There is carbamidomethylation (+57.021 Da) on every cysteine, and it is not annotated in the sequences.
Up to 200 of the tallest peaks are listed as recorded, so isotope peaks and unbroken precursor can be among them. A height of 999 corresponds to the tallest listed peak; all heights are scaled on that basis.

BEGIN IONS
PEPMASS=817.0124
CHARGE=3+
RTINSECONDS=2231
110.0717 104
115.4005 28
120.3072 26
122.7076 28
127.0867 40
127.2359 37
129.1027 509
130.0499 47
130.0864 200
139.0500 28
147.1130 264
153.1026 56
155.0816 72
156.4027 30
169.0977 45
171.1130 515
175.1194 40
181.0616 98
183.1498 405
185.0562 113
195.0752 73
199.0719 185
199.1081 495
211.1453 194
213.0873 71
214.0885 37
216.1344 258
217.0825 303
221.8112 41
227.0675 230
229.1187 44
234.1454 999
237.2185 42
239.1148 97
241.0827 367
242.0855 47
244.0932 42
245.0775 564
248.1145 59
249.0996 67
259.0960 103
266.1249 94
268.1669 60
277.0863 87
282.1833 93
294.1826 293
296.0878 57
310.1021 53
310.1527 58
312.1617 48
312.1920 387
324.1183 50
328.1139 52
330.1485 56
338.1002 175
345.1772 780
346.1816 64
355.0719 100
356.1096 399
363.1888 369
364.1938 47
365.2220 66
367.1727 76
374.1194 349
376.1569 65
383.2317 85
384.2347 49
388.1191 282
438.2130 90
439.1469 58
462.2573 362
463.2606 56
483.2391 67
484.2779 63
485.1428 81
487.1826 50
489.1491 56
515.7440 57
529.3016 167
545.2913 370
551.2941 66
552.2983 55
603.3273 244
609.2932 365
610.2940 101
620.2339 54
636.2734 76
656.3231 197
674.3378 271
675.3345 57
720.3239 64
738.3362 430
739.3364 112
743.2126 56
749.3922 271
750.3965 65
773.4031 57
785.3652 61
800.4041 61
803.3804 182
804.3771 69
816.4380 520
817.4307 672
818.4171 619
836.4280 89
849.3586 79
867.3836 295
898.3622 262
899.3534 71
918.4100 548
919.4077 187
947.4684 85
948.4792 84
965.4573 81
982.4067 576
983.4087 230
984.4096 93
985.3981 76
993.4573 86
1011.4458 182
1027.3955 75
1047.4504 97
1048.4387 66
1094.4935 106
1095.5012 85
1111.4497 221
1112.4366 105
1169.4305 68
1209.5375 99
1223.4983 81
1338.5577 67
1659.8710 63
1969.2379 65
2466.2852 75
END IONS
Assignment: TPLATHQSEEDEEDEEM(ox)VESK
ID confidence: 99%
PTMs: oxidation on M17
Chemical formula: C98H153N25O46S
Theoretical neutral mass: 2448.0122 Da
Error: +1.3 ppm
Protein: Cytoplasmic dynein 1 intermediate chain 1 (DYNC1I1, O14576)
Residues: 172-192
Order not fixed by the main ion series: T1-P2, H6-Q7, E10-D11
Interpreted peaks: {"110.07": "Imm-H", "129.10": "y1-H2O+", "130.09": "y1-NH3+", "147.11": "y1+", "171.11": "a2+", "183.15": "internal-PL-CO", "199.07": "internal-SE-H2O", "199.11": "b2+", "211.15": "internal-PL", "216.13": "y2-H2O+", "217.08": "internal-SE", "227.07": "internal-ED-H2O", "229.12": "internal-VE", "234.15": "y2+", "239.11": "internal-TH", "245.08": "internal-ED", "266.12": "internal-HQ", "277.09": "internal-EM(ox)", "282.18": "internal-PLA", "294.18": "b3-H2O+", "310.15": "internal-ATH", "312.19": "b3+", "345.18": "y3-H2O+", "346.18": "y3-H2O+ M+1", "356.11": "internal-EED-H2O", "363.19": "y3+", "364.19": "y3+ M+1", "365.22": "b4-H2O+", "367.17": "internal-THQ", "374.12": "internal-EED", "376.16": "internal-EM(ox)V", "383.23": "b4+", "438.21": "internal-ATHQ", "462.26": "y4+", "463.26": "y4+ M+1", "483.24": "b9++", "484.28": "b5+", "489.15": "internal-DEED", "545.29": "y5-CH4SO+", "603.33": "b6-H2O+", "609.29": "y5+", "610.29": "y5+ M+1", "674.34": "y6-CH4SO+", "720.32": "y6-H2O+", "738.34": "y6+", "739.34": "y6+ M+1", "749.39": "b7+", "750.40": "b7+ M+1", "803.38": "y7-CH4SO+", "804.38": "y7-CH4SO+ M+1", "836.43": "b8+", "867.38": "y7+", "918.41": "y8-CH4SO+", "919.41": "y8-CH4SO+ M+1", "947.47": "b9-H2O+", "948.48": "b9-H2O+ M+1", "982.41": "y8+", "983.41": "y8+ M+1", "984.41": "y8+ M+2", "1047.45": "y9-CH4SO+", "1111.45": "y9+", "1209.54": "b11+"}

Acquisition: The sample comes from Homo sapiens. Which fragmentation method? HCD.